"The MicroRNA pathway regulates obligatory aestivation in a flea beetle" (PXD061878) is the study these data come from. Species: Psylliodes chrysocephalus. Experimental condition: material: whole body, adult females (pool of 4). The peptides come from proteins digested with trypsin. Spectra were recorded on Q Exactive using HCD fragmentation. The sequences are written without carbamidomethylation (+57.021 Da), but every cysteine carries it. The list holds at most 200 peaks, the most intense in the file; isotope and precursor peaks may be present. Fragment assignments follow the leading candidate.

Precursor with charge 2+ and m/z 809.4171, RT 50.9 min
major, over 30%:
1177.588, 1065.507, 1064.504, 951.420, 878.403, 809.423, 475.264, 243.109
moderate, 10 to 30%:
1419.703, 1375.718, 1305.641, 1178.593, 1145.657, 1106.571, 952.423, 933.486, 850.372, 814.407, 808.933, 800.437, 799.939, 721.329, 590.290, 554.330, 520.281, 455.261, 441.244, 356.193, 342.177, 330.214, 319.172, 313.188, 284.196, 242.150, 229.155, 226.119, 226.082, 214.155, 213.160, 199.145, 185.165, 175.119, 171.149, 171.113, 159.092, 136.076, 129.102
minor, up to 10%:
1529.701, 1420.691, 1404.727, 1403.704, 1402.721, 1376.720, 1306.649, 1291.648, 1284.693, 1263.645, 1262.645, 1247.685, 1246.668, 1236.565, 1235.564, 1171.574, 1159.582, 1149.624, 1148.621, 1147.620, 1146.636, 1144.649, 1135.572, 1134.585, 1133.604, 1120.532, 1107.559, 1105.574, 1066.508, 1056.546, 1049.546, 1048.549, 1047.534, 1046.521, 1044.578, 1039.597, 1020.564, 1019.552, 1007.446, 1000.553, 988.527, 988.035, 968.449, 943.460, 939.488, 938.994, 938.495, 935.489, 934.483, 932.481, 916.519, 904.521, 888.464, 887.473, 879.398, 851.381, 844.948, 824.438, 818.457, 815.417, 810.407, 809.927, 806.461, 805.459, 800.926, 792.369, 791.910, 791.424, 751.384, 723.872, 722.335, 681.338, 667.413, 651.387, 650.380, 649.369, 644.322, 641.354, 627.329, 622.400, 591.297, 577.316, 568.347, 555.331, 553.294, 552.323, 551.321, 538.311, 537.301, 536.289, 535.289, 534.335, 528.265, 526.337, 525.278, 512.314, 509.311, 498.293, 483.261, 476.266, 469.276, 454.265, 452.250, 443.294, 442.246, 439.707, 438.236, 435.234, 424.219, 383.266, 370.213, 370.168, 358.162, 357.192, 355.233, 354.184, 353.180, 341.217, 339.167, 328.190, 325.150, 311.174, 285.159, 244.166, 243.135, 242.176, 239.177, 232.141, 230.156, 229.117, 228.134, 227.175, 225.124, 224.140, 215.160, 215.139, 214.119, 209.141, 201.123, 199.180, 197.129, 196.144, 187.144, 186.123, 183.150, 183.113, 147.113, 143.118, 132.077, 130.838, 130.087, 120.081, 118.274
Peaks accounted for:
* 171.149 = a2
* 175.119 = y1
* 186.123 = internal VN-CO
* 187.144 = internal LT-CO
* 197.129 = internal LT-H2O
* 199.145 = b2
* 199.180 = internal LL-CO
* 214.119 = internal VN
* 214.155 = internal QL-CO
* 215.139 = internal LT
* 215.160 = internal QL-CO M+1
* 227.175 = internal LL
* 232.141 = y2
* 242.150 = internal QL
* 243.109 = internal NQ
* 313.188 = b3
* 319.172 = y3
* 342.177 = internal VNQ
* 355.233 = internal QLL
* 356.193 = internal NQL
* 357.192 = internal NQL M+1
* 424.219 = b4-NH3
* 441.244 = b4
* 442.246 = b4 M+1
* 455.261 = internal VNQL
* 469.276 = internal NQLL
* 475.264 = y5
* 476.266 = y5 M+1
* 526.337 = a5
* 537.301 = b5-NH3
* 554.330 = b5
* 555.331 = b5 M+1
* 590.290 = y6
* 591.297 = y6 M+1
* 644.322 = y12-H2O²⁺
* 667.413 = b6
* 721.329 = y7
* 722.335 = y7 M+1
* 809.423 = p²⁺
* 809.927 = p²⁺ M+1
* 850.372 = y8
* 851.381 = y8 M+1
* 951.420 = y9
* 952.423 = y9 M+1
* 1064.504 = y10
* 1065.507 = y10 M+1
* 1066.508 = y10 M+2
* 1159.582 = y11-H2O
* 1177.588 = y11
* 1178.593 = y11 M+1
* 1305.641 = y12
* 1306.649 = y12 M+1
* 1419.703 = y13
Peptide call: VVNQLLTEMDGVSGR
Probability correct: 99%
Modifications: none; Calculated mass: 1616.8192 Da; Precursor mass error: +0.3 ppm; Intensity explained: 55%; Source protein: AAA+ ATPase domain-containing protein (PSYICH_LOCUS7031, A0A9P0CTB0); Organism: Psylliodes chrysocephalus